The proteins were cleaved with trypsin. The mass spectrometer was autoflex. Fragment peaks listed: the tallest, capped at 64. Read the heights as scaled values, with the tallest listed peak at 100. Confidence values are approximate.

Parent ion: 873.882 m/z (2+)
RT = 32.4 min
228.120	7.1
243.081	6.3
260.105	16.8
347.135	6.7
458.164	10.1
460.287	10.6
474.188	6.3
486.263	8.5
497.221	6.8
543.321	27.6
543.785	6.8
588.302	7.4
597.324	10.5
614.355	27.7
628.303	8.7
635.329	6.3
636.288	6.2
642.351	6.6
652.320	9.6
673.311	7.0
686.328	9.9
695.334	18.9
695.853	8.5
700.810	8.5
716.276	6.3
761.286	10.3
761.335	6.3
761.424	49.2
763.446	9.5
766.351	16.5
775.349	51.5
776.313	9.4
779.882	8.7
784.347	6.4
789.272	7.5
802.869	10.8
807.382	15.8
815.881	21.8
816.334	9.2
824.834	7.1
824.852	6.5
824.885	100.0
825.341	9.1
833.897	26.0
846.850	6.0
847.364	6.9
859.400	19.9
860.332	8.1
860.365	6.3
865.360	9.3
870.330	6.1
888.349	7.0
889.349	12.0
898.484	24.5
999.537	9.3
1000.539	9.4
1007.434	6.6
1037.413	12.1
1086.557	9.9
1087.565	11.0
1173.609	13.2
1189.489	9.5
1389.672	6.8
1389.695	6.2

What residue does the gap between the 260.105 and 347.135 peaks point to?
For a gap of 87.030, the match is serine (S), with residue mass 87.032.

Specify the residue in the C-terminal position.
Residue: arginine (R).

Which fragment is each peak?
p-H3PO4²⁺ 824.89; y14-H3PO4²⁺ 775.35; y7-H3PO4 761.42; y6-H3PO4 614.36; y5-H3PO4 543.32; y8-H3PO4 898.48; y7 859.40; y13-H3PO4²⁺ 695.33; b2 260.11; y11-H3PO4 1173.61; y10-H3PO4+i 1087.57; y4 460.29; b4-H2O 458.16; y10-H3PO4 1086.56; b11-H3PO4 1189.49; y9-H3PO4+i 1000.54; p-NH3²⁺ 865.36; y9-H3PO4 999.54; y12²⁺ 700.81; b8 888.35; y10-H3PO4²⁺ 543.79; y13-H3PO4 1389.67; b3 347.14; y11²⁺ 636.29; b8-H2O 870.33

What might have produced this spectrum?
* VC[Carbamidomethyl]SESSTHFAT[Phospho]LTAR (strong, 90%)
* VC[Carbamidomethyl]SESSTHFATLT[Phospho]AR (very weak, 10%)
The site of the modification is ambiguous.

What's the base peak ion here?
What appears at m/z 824.885 is p-H3PO4²⁺, namely the whole peptide after loss of phosphoric acid.

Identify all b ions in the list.
b2, b3 and b8.

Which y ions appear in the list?
y4, y7, y11 and y12.